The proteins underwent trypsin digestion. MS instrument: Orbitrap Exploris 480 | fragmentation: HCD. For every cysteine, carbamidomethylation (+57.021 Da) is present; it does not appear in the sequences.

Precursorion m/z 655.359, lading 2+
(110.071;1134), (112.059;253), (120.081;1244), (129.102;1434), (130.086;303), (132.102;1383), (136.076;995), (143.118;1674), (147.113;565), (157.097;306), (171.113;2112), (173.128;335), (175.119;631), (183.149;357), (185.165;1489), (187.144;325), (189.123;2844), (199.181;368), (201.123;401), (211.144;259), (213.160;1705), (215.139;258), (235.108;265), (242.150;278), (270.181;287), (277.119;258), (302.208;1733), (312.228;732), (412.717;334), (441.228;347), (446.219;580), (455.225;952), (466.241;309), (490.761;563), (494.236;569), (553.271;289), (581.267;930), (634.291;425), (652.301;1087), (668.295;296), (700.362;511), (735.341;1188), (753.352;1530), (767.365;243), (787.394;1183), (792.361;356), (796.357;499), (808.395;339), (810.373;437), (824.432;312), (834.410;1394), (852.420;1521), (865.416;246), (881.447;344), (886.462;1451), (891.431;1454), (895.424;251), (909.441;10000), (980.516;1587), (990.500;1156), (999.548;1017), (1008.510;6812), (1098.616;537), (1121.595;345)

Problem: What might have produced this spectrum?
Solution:
  LQDHSATVGVIGL 0.99

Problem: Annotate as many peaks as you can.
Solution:
110.071 → H immonium
129.102 → int. VG-CO
132.102 → y1
157.097 → int. VG
171.113 → y2-H2O
173.128 → int. TV-CO
185.165 → int. VI-CO
189.123 → y2
201.123 → int. TV
213.160 → int. VI
242.150 → b2
270.181 → int. GVI
302.208 → y3
446.219 → b9-H2O++
455.225 → b9++
466.241 → a4
494.236 → b4
553.271 → a5
581.267 → b5
634.291 → b6-H2O
652.301 → b6
735.341 → b7-H2O
753.352 → b7
834.410 → b8-H2O
852.420 → b8
881.447 → a9
891.431 → b9-H2O
909.441 → b9
980.516 → a10
990.500 → b10-H2O
1008.510 → b10
1121.595 → b11